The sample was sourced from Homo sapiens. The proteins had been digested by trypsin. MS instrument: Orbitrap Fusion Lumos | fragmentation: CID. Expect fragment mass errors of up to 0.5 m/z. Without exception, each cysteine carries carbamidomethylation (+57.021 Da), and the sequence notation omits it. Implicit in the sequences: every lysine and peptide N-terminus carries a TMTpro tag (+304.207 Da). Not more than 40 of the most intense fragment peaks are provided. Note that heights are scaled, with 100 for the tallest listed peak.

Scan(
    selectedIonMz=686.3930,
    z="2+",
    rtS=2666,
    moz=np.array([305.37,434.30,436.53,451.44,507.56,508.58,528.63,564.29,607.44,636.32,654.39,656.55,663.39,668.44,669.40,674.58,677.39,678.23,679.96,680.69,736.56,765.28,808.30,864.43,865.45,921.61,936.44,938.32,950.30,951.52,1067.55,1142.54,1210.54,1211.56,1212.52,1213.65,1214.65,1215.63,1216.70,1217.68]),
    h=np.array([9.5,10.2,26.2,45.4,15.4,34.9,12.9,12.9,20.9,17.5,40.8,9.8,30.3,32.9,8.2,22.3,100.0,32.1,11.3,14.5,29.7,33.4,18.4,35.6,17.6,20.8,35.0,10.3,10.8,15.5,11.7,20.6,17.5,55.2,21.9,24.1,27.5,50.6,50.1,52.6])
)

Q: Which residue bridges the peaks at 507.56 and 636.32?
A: The spacing comes out at 128.76. That corresponds to glutamate (E), residue mass 129.04.

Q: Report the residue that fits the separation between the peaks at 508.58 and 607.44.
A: The spacing of 98.86 matches valine (V), whose residue mass is 99.07.

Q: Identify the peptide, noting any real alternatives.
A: MAEEVGK [99%]

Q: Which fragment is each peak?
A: 451.44 is y1, 508.58 is y2, 607.44 is y3, 736.56 is y4, 936.44 is y6, 436.53 is b1, 507.56 is b2, 636.32 is b3, 765.28 is b4, 864.43 is b5, 921.61 is b6, 434.30 is y1-NH3, 677.39 is precursor-H2O(2+)

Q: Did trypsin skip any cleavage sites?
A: No, none.